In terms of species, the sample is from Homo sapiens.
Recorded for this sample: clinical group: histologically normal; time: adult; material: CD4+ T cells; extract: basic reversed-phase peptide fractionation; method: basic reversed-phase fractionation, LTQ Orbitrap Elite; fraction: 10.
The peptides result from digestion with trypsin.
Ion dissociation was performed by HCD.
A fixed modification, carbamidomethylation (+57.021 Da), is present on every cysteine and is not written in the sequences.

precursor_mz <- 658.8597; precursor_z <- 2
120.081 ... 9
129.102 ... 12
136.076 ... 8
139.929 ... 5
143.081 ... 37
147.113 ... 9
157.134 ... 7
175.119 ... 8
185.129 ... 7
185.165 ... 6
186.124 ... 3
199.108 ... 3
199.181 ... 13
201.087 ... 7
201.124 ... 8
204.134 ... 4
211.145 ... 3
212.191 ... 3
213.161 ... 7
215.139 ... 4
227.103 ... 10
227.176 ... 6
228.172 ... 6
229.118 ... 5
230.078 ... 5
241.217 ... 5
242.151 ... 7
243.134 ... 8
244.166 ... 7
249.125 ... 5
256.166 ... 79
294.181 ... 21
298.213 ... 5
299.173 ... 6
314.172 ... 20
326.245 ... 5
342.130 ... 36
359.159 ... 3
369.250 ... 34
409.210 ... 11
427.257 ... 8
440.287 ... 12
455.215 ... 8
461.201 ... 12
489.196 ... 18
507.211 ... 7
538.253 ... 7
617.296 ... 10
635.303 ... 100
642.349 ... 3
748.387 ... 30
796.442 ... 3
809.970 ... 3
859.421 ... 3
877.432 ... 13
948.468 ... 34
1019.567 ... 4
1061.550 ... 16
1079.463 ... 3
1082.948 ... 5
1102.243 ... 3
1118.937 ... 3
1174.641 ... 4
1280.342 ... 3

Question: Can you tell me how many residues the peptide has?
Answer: Residue count: 11.

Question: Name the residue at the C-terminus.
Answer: Lysine, K.

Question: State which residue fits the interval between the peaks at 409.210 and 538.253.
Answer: Here the gap is 129.043, a match for glutamate (E) with its residue mass of 129.043.

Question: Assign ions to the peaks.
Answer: 147.113 y(1) +K, 294.181 y(2) +F, 409.210 y(3) +D, 538.253 y(4) +E, 635.303 y(5) +P, 748.387 y(6) +L, 877.432 y(7) +E, 948.468 y(8) +A, 1061.550 y(9) +L, 1174.641 y(10) +I, 143.081 b(1) +[Carbamyl]-V, 256.166 b(2) +I, 369.250 b(3) +L, 440.287 b(4) +A, 129.102 y(1)-H2O, 617.296 y(5)-H2O, 859.421 y(7)-H2O, 228.172 a(2), 157.134 LA-CO internal, 185.129 LA internal, 199.108 PE-CO internal, 199.181 IL-CO internal, 201.087 AE internal, 211.145 LP internal, 215.139 EL-CO internal, 227.103 PE internal, 227.176 IL internal, 243.134 EL internal, 298.213 ILA internal, 314.172 LAE internal, 342.130 PED internal, 427.257 ILAE internal, 455.215 LPED internal, 489.196 PEDF internal, 120.081 F immonium

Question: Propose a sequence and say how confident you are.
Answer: [Carbamyl]-VILAELPEDFK
Chance of being right: 0.99
Other candidates: none close

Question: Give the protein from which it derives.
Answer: Probable ATP-dependent RNA helicase DDX60-like (DDX60L, Q5H9U9), residues 1496 to 1506.

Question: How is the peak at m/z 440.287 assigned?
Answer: That's b(4) at m/z 440.287, in other words the first 4 residues (VILA), charge 1+.

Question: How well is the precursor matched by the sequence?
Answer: The theoretical m/z is 658.8585, which gives an error of +1.9 ppm.

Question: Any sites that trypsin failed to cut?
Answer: No, none.